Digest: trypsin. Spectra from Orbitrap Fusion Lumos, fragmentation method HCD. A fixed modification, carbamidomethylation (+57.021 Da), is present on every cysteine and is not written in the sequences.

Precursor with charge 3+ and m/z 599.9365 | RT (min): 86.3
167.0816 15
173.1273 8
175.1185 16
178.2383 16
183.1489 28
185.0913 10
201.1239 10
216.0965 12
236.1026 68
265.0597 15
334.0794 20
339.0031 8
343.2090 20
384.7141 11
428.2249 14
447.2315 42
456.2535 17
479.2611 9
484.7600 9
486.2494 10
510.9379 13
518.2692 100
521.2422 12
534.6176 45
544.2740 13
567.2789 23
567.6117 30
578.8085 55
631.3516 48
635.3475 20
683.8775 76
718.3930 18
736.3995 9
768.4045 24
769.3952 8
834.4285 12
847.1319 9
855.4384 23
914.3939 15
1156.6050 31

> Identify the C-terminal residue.
Arginine, i.e. R.

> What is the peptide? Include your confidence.
S(ph)PS(ph)PISTLSHLAGSAGR, confident

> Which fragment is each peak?
175.1185 [y1], 447.2315 [y5], 518.2692 [y6], 631.3516 [y7], 768.4045 [y8], 384.7141 [y8 2+], 855.4384 [y9], 428.2249 [y9 2+], 484.7600 [y10 2+], 1156.6050 [y12], 578.8085 [y12 2+], 635.3475 [y13 2+], 683.8775 [y14 2+], 456.2535 [y14 3+], 265.0597 [b2], 718.3930 [y15-H3PO4 2+], 167.0816 [b2-H3PO4], 334.0794 [b3-H3PO4], 567.2789 [p-H3PO4 3+], 173.1273 [internal-IS-CO], 201.1239 [internal-IS], 216.0965 [internal-AGS], 567.6117 [p-H3PO4 3+ isotope]